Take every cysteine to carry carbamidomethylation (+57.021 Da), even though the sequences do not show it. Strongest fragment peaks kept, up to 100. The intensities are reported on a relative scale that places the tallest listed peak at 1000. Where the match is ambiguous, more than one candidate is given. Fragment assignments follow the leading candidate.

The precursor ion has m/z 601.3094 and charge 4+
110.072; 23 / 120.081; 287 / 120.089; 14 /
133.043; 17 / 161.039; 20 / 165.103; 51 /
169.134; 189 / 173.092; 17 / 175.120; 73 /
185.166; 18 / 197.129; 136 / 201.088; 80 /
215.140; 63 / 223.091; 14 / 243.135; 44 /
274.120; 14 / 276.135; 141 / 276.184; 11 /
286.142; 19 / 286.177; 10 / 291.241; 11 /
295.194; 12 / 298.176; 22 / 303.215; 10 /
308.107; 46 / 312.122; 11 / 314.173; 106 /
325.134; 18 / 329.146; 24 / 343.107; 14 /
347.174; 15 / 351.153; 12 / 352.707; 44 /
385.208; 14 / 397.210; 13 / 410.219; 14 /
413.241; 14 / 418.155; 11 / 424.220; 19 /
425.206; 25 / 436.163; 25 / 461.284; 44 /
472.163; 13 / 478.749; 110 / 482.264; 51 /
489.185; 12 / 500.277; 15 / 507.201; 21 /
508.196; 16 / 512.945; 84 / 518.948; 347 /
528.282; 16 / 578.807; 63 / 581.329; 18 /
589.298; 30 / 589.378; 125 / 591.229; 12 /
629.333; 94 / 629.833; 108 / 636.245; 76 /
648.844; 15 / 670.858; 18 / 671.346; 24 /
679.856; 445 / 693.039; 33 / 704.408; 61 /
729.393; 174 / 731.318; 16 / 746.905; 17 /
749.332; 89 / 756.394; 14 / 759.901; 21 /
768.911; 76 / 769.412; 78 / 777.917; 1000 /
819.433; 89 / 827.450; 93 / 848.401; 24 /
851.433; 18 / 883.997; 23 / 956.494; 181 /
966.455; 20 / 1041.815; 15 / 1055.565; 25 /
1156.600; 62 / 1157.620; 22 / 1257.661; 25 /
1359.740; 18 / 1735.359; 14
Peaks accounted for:
y1 +R: 175.12
y2 +K: 303.22
y4 +GT: 461.28
y5 +K: 589.38
y5^2: 295.19
y5^3: 197.13
y6 +D: 704.41
y6^2: 352.71
y7 +D: 819.43
y7^2: 410.22
y8 +H: 956.49
y8^2: 478.75
y9 +V: 1055.57
y9^2: 528.28
y10 +T: 1156.60
y10^2: 578.81
y11 +T: 1257.66
y11^2: 629.33
y12^2 +T: 679.86
y13^2 +V: 729.39
y14^2 +P: 777.92
y14^3: 518.95
y15^2 +V: 827.45
y16^2 +I: 884.00
b2 +CF: 308.11
b3 +Q: 436.16
b4 +A: 507.20
b5 +E: 636.25
b6 +I: 749.33
b7 +V: 848.40
y12-H2O^2: 670.86
y12-NH3^2: 671.35
y14-H2O^2: 768.91
y14-NH3^2: 769.41
b3-H2O: 418.16
b4-H2O: 489.19
b6-H2O: 731.32
a1: 133.04
internal AE-CO: 173.09
internal AE: 201.09
internal EI-CO: 215.14
internal EI: 243.14
internal FQ: 276.14
internal PVT: 298.18
internal AEI: 314.17
internal QAE: 329.15
internal FQA: 347.17
internal AEIV: 413.24
Imm-H: 110.07
Imm-F: 120.08
y11^2 M+1: 629.83
Top hit: CFQAEIVPVTTTVHDDKGTKR
P(correct): 0.99
PTMs: only the fixed ones
Monoisotopic mass: 2401.2060 Da
Backbone bonds with an ion: 18 of 20
Protein: 3-ketoacyl-CoA thiolase, peroxisomal (ACAA1, P09110)

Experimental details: The sample was taken from Homo sapiens. The data were collected using HCD fragmentation.